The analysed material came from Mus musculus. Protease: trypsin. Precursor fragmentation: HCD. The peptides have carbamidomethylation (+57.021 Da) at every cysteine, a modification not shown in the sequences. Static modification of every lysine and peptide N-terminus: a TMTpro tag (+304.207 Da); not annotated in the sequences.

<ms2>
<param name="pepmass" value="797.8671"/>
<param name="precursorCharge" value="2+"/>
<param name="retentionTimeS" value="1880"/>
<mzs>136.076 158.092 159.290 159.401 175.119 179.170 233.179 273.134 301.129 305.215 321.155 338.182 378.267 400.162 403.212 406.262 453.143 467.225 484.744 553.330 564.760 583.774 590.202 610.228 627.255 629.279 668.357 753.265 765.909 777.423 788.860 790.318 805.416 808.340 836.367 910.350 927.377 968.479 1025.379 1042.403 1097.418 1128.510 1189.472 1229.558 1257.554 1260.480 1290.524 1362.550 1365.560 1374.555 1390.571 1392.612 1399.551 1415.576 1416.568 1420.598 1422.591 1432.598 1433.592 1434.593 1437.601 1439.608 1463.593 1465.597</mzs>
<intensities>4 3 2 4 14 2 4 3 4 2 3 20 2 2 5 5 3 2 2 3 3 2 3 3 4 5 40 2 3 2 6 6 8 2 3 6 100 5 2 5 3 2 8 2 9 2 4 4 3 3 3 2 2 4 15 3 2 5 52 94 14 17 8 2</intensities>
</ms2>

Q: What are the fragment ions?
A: 175.119: y1+ +R, 338.182: y2+ +Y, 467.225: y3+ +E, 627.255: y4+ +C, 790.318: y5+ +Y, 927.377: y6+ +H, 1042.403: y7+ +D, 1189.472: y8+ +F, 406.262: b1+ +T, 553.330: b2+ +F, 668.357: b3+ +D, 805.416: b4+ +H, 403.212: b4++, 968.479: b5+ +Y, 484.744: b5++, 1128.510: b6+ +C, 564.760: b6++, 1257.554: b7+ +E, 629.279: b7++, 158.092: y1-NH3+, 321.155: y2-NH3+, 610.228: y4-NH3+, 910.350: y6-NH3+, 1025.379: y7-NH3+, 378.267: a1+, 777.423: a4+, 1229.558: a7+, 788.860: precursor-H2O++, 273.134: int. HY-CO, 301.129: int. HY, 400.162: int. FDH, 453.143: int. YCE, 590.202: int. HYCE, 136.076: immonium Y, 305.215: cleaved tag

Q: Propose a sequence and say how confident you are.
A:
  TFDHYCEYR (confidence 99%)

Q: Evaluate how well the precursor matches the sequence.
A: Theory gives m/z 797.8676; the error is then -0.6 ppm.

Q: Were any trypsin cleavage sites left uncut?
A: It has none.

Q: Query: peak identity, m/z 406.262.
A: The annotation at m/z 406.262 is b1+, which stands for the first residue (T), charge 1+.

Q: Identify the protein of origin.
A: Cytoplasmic dynein 1 heavy chain 1 (Dync1h1, Q9JHU4), residues 2632 to 2640.